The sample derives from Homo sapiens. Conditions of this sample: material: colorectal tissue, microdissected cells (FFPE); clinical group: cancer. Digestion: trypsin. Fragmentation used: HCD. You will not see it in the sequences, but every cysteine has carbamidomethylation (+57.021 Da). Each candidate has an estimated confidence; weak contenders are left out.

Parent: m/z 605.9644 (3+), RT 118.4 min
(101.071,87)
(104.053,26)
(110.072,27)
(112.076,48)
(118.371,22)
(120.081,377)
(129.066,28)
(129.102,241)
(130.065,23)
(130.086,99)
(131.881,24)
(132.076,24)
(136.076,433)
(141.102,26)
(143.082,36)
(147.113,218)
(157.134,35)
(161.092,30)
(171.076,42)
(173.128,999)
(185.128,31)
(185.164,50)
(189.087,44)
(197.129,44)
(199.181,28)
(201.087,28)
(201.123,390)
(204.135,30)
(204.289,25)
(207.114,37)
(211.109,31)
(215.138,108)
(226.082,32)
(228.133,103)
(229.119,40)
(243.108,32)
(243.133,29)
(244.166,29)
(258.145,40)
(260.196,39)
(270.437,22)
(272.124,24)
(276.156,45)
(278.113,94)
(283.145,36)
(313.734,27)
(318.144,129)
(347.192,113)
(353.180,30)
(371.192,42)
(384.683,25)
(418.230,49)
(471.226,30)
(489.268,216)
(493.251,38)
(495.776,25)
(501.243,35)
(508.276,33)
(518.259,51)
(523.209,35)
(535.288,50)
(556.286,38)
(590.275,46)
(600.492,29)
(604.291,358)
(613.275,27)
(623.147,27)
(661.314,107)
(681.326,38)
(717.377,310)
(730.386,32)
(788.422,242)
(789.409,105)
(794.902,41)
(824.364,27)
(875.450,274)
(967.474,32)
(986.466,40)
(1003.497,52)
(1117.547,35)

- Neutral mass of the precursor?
  Mass (neutral) 1814.871 Da, computed as (m/z − 1.00728) × 3.

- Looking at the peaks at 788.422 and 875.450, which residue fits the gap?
  A gap of 87.028 fits serine (S), residue mass 87.032.

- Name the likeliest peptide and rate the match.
  TVTSFYNQSAIDAAAEK
Chance of being right: 0.99

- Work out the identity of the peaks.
  y1 at 147.113 | y2 at 276.156 | y3 at 347.192 | y4 at 418.230 | y5 at 489.268 | y6 at 604.291 | y7 at 717.377 | y8 at 788.422 | y9 at 875.450 | y10 at 1003.497 | y11 at 1117.547 | b2 at 201.123 | y1-H2O at 129.102 | y1-NH3 at 130.086 | y2-H2O at 258.145 | y10-H2O(2+) at 493.251 | b4-H2O at 371.192 | b5-H2O at 518.259 | b6-H2O at 681.326 | a2 at 173.128 | int. AA at 143.082 | int. AI-CO at 157.134 | int. TS-CO at 161.092 | int. TS-H2O at 171.076 | int. AI at 185.128 | int. TS at 189.087 | int. AE at 201.087 | int. ID at 229.119 | int. NQ at 243.108 | int. AAE at 272.124 | int. YN at 278.113 | Imm-Q at 101.071 | Imm-F at 120.081 | Imm-Y at 136.076

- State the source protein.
  Branched-chain alpha-ketoacid dehydrogenase kinase (BCKDK, O14874), residues 49 to 65.

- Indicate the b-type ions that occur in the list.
  b2.

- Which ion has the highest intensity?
  It is a2 at m/z 173.128: the first 2 residues (TV), charge 1+, minus CO.

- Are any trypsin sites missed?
  Count: 0.